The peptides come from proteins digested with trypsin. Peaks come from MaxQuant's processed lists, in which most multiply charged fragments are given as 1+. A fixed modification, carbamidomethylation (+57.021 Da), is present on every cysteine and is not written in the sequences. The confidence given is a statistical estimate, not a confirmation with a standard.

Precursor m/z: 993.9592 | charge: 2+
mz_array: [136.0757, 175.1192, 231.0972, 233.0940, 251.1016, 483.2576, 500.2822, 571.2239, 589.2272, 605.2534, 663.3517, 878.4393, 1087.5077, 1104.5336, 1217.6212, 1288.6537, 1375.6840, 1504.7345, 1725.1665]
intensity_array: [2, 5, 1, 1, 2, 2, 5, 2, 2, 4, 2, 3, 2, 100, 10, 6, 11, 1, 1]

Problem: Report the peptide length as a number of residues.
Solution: It contains 17 residues.

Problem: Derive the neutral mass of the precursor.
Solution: The calculation (m/z − 1.00728) × 2 returns 1985.904 Da.

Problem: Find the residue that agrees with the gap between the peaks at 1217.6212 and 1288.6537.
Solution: Difference 71.0325, in line with alanine (A) (residue mass 71.0371).

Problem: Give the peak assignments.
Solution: immonium Y (136.0757); y1 (175.1192); internal TE (231.0972); b2-H2O (233.0940); b2 (251.1016); y4-NH3 (483.2576); y4 (500.2822); internal PETNY (605.2534); y5 (663.3517); y7 (878.4393); y9-NH3 (1087.5077); y9 (1104.5336); y10 (1217.6212); y11 (1288.6537); y12 (1375.6840); y13 (1504.7345)

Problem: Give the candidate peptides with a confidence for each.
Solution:
1. YSMTESAIPETNYPLDR, probability 0.99

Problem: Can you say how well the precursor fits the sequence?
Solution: The calculated value is m/z 993.9593, and the resulting error is -0.1 ppm.

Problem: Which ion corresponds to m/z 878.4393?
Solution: Peak m/z 878.4393 -> y7: the last 7 residues (TNYPLDR), charge 1+.

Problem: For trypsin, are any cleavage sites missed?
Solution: None.

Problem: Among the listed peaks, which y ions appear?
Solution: y1, y4, y5, y7, y9, y10, y11, y12 and y13.